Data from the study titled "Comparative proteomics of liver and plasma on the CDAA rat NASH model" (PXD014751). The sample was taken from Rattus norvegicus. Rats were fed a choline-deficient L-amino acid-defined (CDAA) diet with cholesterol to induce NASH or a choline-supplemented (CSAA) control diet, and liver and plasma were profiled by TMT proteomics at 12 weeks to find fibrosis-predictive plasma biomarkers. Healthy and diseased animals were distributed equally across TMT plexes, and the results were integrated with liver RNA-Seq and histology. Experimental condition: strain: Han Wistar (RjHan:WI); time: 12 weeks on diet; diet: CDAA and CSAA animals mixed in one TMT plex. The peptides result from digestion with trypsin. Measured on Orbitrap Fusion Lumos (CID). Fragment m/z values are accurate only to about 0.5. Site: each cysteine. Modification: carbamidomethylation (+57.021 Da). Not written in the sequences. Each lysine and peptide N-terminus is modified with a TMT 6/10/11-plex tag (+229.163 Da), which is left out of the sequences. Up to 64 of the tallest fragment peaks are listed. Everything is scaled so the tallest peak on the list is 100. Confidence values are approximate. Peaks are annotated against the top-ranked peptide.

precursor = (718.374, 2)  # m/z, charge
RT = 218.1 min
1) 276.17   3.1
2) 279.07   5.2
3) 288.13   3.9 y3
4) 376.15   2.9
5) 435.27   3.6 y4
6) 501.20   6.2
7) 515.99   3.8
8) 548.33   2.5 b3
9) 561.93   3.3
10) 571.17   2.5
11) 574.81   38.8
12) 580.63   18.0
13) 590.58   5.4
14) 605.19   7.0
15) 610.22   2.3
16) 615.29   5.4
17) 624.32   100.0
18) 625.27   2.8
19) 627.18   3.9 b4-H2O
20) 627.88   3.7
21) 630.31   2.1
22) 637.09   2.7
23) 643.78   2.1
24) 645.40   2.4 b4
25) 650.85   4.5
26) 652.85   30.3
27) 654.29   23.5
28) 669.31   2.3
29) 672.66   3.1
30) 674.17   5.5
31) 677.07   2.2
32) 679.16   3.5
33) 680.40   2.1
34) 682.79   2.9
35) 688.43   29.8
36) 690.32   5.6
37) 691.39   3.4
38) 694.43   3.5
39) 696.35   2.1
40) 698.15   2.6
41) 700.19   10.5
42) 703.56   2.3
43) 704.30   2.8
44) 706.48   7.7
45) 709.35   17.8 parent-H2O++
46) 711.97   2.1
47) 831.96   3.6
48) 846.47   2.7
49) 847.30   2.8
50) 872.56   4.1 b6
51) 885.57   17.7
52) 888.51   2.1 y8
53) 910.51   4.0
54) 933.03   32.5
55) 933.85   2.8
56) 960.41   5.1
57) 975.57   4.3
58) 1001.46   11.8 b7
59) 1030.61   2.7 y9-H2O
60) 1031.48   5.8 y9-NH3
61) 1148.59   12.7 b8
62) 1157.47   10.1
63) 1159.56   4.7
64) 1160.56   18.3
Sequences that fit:
#1 ASCPNLEFVGL, 90%
PTMs: only the fixed ones | Calculated monoisotopic mass: 1434.7380 Da | Matched intensity: 13% | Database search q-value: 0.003 | Protein match: Pyridoxal phosphate homeostasis protein (Plpbp, A0ABK0LN13) | Protein positions: 170-180 | Species: Rattus norvegicus | Neutral mass: 1434.733 Da | Stretches of unproven order: A1-C3, N5-L6, V9-L11